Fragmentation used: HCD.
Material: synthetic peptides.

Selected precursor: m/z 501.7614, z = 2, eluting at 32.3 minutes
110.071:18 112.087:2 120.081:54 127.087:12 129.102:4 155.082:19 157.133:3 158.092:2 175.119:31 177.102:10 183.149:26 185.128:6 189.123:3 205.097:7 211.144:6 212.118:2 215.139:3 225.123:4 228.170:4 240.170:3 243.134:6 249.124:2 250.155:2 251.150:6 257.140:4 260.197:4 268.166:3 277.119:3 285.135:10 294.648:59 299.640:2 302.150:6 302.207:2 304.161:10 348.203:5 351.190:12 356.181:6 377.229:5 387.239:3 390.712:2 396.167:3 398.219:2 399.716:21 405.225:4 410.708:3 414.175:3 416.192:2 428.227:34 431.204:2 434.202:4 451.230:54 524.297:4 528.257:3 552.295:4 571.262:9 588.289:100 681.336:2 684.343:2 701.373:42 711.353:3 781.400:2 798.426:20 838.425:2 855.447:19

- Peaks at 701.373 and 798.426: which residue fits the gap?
  That is a gap of 97.053, so it matches proline (P) (residue mass 97.053).

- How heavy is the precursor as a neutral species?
  The m/z less the proton mass (1.00728), all multiplied by 2, is 1001.508 Da.

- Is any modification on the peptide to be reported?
  None.

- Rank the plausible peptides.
  FGPLHFER
Match probability: 99%

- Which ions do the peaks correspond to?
  * 110.071 = imm. H
* 112.087 = imm. R-NH3
* 120.081 = imm. F
* 127.087 = internal GP-CO
* 155.082 = internal GP
* 158.092 = y1-NH3
* 175.119 = y1
* 177.102 = a2
* 183.149 = internal PL-CO
* 205.097 = b2
* 211.144 = internal PL
* 249.124 = internal FE-CO
* 251.150 = internal LH
* 257.140 = internal HF-CO
* 268.166 = internal GPL
* 277.119 = internal FE
* 285.135 = internal HF
* 294.648 = y4^2
* 302.150 = b3
* 304.161 = y2
* 348.203 = internal PLH
* 351.190 = y5^2
* 390.712 = y6-H2O^2
* 396.167 = internal HFE-H2O
* 398.219 = internal LHF
* 399.716 = y6^2
* 405.225 = internal GPLH
* 414.175 = internal HFE
* 428.227 = y7^2
* 434.202 = y3-NH3
* 451.230 = y3
* 524.297 = a5
* 552.295 = b5
* 571.262 = y4-NH3
* 588.289 = y4
* 684.343 = y5-NH3
* 701.373 = y5
* 781.400 = y6-NH3
* 798.426 = y6
* 838.425 = y7-NH3
* 855.447 = y7

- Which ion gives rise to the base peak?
  You are looking at y4 at m/z 588.289, which corresponds to the last 4 residues (HFER), charge 1+.

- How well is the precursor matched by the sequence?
  The error is -0.1 ppm relative to the theoretical m/z of 501.7614.

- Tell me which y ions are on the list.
  y1, y2, y3, y4, y5, y6 and y7.